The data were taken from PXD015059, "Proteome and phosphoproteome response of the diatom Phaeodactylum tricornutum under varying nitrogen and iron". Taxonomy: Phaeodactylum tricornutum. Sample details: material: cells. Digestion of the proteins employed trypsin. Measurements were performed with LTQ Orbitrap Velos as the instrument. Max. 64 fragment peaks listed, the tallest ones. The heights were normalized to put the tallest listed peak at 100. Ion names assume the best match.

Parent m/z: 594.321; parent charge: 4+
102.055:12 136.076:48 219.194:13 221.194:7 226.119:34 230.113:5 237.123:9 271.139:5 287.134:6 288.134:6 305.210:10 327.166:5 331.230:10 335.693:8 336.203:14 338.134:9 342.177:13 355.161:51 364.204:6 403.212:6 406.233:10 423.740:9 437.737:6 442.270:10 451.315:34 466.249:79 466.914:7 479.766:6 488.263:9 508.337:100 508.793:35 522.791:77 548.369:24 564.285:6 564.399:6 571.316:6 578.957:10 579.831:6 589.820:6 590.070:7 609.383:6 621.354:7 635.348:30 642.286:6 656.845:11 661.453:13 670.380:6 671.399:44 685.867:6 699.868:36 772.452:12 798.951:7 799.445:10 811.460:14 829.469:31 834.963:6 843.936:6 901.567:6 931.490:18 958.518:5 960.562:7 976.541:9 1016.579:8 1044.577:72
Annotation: 451.315 y1 +K(+304.21), 508.337 y2 +G, 671.399 y3 +Y, 336.203 y3++, 772.452 y4 +T, 829.469 y5 +G, 976.541 y6 +F, 442.270 b1 +(+304.21)-H, 670.380 b3 +LD, 335.693 b3++, 364.204 b4++ +G, 437.737 b5++ +F, 931.490 b6 +G, 466.249 b6++, 1044.577 b7 +L, 522.791 b7++, 571.316 b8++ +P, 635.348 b9++ +Q, 699.868 b10++ +E, 811.460 y5-H2O, 406.233 y5-H2O++, 958.518 y6-H2O, 479.766 y6-H2O++, 656.845 y9-H2O++, 1016.579 a7, 589.820 precursor-H2O++++, 226.119 internal-PQ, 355.161 internal-PQE, 102.055 immonium E, 136.076 immonium Y, 305.210 cleaved tag, 590.070 precursor-H2O++++ isotope
Leading candidate: (+304.21)-HLDGFGLPQEFGTYGK(+304.21)
Confidence: confident
Close rivals: none found
Modifications: an iTRAQ 8-plex tag on the N-terminus and an iTRAQ 8-plex tag on K16; Formula: C96[13C]14H164N26[15N]2O30; Bond coverage: 14 of 15; Source protein: ABC transporter domain-containing protein (PTTT1_LOCUS4384, A0A8J9TDT9); Taxon: Phaeodactylum tricornutum; Neutral mass: 2373.255 Da; Residues whose order the peaks leave open: L2-D3